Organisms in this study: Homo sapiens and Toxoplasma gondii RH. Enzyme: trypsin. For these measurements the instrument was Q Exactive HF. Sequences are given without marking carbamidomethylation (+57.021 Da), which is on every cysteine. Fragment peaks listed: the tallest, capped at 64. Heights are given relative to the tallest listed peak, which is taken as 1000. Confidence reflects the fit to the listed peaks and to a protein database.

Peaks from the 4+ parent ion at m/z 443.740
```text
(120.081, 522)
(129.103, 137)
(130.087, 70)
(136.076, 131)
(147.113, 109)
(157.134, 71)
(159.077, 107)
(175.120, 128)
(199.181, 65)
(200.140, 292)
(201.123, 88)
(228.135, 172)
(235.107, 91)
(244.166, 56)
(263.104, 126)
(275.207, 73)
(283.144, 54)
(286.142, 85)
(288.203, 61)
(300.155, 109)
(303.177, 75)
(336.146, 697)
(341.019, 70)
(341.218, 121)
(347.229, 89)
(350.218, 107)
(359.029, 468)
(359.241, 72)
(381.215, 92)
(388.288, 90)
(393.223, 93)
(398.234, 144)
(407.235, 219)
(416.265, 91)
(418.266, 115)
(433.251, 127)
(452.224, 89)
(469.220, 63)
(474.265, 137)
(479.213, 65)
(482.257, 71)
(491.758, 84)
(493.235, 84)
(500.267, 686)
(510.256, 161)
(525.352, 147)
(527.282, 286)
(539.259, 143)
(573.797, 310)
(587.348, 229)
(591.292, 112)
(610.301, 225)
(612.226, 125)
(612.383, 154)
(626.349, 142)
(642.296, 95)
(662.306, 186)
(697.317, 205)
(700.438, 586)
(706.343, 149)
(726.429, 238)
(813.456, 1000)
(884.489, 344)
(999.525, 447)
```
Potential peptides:
* NILGEVFDASNSHLKK (99%)
Monoisotopic mass: 1770.9264 Da
Explained intensity: 56%
Protein match: DnaK family protein (BN1205_070540, B9QLT2)
Residues whose order the peaks leave open: N1-I2
Fragment ions:
```text
(120.081, 522) "immonium F"
(129.103, 137) "y1-H2O"
(130.087, 70) "y1-NH3"
(136.076, 131) "unknown"
(147.113, 109) "y1"
(157.134, 71) "unknown"
(159.077, 107) "internal AS"
(175.120, 128) "unknown"
(199.181, 65) "unknown"
(200.140, 292) "a2"
(201.123, 88) "unknown"
(228.135, 172) "b2"
(235.107, 91) "internal FD-CO"
(244.166, 56) "unknown"
(263.104, 126) "internal FD"
(275.207, 73) "y2"
(283.144, 54) "unknown"
(286.142, 85) "internal GEV"
(288.203, 61) "unknown"
(300.155, 109) "internal LGE"
(303.177, 75) "unknown"
(336.146, 697) "unknown"
(341.019, 70) "unknown"
(341.218, 121) "b3"
(347.229, 89) "unknown"
(350.218, 107) "unknown"
(359.029, 468) "unknown"
(359.241, 72) "unknown"
(381.215, 92) "b4-NH3"
(388.288, 90) "y3"
(393.223, 93) "unknown"
(398.234, 144) "b4"
(407.235, 219) "y7^2+"
(416.265, 91) "unknown"
(418.266, 115) "unknown"
(433.251, 127) "unknown"
(452.224, 89) "internal NSHL"
(469.220, 63) "unknown"
(474.265, 137) "unknown"
(479.213, 65) "unknown"
(482.257, 71) "unknown"
(491.758, 84) "y9-NH3^2+"
(493.235, 84) "unknown"
(500.267, 686) "y9^2+"
(510.256, 161) "b5-NH3"
(525.352, 147) "y4"
(527.282, 286) "b5"
(539.259, 143) "unknown"
(573.797, 310) "y10^2+"
(587.348, 229) "unknown"
(591.292, 112) "unknown"
(610.301, 225) "unknown"
(612.226, 125) "unknown"
(612.383, 154) "y5"
(626.349, 142) "b6"
(642.296, 95) "unknown"
(662.306, 186) "unknown"
(697.317, 205) "unknown"
(700.438, 586) "unknown"
(706.343, 149) "unknown"
(726.429, 238) "y6"
(813.456, 1000) "y7"
(884.489, 344) "y8"
(999.525, 447) "y9"
```